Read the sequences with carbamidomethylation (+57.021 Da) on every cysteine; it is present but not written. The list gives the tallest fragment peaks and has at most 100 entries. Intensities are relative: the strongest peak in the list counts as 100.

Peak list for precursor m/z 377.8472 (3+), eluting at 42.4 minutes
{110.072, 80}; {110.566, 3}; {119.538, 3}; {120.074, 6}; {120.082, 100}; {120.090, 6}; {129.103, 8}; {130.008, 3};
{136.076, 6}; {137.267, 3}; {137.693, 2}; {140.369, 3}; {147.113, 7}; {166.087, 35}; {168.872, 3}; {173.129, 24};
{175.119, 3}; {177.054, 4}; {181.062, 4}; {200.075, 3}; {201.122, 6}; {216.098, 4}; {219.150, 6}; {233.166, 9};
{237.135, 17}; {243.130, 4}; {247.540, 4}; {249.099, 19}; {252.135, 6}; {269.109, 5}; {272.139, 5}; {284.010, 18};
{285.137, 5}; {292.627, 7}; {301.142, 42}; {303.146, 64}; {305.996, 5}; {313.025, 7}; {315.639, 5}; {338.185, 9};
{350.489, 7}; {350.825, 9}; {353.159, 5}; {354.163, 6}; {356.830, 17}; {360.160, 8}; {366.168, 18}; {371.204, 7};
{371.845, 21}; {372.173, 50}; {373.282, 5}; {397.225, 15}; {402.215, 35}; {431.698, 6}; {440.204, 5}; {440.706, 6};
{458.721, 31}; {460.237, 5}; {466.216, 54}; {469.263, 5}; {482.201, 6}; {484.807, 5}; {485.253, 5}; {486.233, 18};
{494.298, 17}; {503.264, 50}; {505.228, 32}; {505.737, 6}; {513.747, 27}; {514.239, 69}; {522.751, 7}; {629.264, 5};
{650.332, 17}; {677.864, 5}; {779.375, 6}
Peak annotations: y1 +F = 166.087, y2 +H = 303.146, y3 +V = 402.215, y4 +T = 503.264, y4^2 = 252.135, y5 +F = 650.332, y6 +E = 779.375, y7^2 +H = 458.721, y8^2 +Q = 522.751, b2 +SQ = 216.098, b3 +H = 353.159, b4 +E = 482.201, b5 +F = 629.264, y2-18 = 285.137, y4-18 = 485.253, y4-18^2 = 243.130, y8-18^2 = 513.747, y8-17^2 = 514.239, parent-18^3 = 371.845, parent-17^3 = 372.173, VH internal = 237.135, TVH internal = 338.185, imm. H = 110.072, imm. F = 120.082
Peptide matches:
* SQHEFTVHF: very strong, 99%
Mods: none; Monoisotopic mass: 1130.5145 Da; Mass error: +4.6 ppm; Matched intensity: 58%; Source protein: Uncharacterized protein C5orf34 (C5orf34, Q96MH7); Protein's organism: Homo sapiens; Measured neutral mass: 1130.520 Da

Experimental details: Material from Homo sapiens was analysed. Note that fragmentation was by HCD.